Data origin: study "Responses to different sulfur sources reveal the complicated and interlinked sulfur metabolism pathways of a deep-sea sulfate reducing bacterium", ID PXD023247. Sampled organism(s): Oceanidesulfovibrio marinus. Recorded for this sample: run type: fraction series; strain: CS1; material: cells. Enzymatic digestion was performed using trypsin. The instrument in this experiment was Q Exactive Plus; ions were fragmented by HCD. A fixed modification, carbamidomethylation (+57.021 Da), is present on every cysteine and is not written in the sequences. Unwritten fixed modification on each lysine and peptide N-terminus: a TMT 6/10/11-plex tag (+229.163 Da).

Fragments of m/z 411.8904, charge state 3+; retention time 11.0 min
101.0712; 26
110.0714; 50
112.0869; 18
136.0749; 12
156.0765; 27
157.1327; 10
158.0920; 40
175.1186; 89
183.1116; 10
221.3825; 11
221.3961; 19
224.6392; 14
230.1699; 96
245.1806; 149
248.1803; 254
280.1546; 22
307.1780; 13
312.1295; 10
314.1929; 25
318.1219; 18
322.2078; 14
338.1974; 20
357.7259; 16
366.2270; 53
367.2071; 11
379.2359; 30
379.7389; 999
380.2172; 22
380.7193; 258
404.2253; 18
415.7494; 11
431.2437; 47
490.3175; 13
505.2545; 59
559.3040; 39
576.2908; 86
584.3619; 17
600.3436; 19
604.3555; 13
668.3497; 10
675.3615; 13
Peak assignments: y1 +R 175.12, y4 +GLC 505.25, y5 +A 576.29, y6 +V 675.36, b2 +NS 431.24, b3 +Q 559.30, y1-NH3 158.09, y2-NH3 318.12, immonium Q 101.07, immonium R-NH3 112.09, tag ion 230.17
Best match: NSQVAGLCR - 90%
Modifications: only the fixed ones
Monoisotopic mass: 1232.6498 Da
Cleavages seen: 5 of 8
Source protein: 2-isopropylmalate synthase (leuA, A0A6P1ZK87)
Position in protein: 67-75
Protein's organism: Oceanidesulfovibrio marinus
Order not shown by the fragments: N1-S2, G6-C8